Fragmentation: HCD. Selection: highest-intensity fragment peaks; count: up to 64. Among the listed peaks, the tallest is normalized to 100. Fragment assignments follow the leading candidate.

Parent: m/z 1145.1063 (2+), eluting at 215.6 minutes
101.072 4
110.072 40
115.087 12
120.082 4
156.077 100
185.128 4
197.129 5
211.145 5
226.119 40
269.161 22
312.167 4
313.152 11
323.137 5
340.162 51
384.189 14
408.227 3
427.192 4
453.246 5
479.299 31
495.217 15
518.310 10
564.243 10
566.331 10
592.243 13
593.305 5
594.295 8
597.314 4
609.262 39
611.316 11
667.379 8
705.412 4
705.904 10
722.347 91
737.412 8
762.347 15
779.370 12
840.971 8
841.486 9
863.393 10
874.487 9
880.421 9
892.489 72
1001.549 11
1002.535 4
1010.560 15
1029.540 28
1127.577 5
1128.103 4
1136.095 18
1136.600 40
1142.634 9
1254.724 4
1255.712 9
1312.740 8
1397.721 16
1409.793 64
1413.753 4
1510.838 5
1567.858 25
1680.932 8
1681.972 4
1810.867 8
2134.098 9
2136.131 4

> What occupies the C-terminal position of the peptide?
Histidine, H.

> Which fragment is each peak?
mz,ion
101.072,immonium Q
110.072,immonium H
156.077,y1
211.145,int. PL
226.119,int. PQ
269.161,y2
313.152,int. SPQ
340.162,int. PQN
384.189,int. ASPQ
427.192,int. SPQN
453.246,int. PQNL
479.299,y4
495.217,b5
518.310,int. PGLLH
566.331,y5
592.243,b6-NH3
609.262,b6
611.316,int. PQNLGT
667.379,y6
722.347,b7
762.347,b8-NH3
779.370,b8
840.971,y16++
863.393,b9-NH3
874.487,y8-H2O
880.421,b9
892.489,y8
1001.549,y19-H2O++
1010.560,y19++
1029.540,y9
1136.095,parent-H2O++
1136.600,parent-NH3++
1142.634,y10
1255.712,y11
1312.740,y12
1397.721,b14
1409.793,y13
1510.838,y14
1567.858,y15
1680.932,y16

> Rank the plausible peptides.
[-17.0265]-QASPQNLGTPGLLHPQTSPLLH [0.99]

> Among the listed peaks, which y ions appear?
y1, y2, y4, y5, y6, y8, y9, y10, y11, y12, y13, y14, y15, y16 and y19.

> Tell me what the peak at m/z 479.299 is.
m/z 479.299, ion y4, the last 4 residues (PLLH), charge 1+.

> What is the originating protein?
Multifunctional protein CAD (CAD, P27708), residues 1898 to 1919.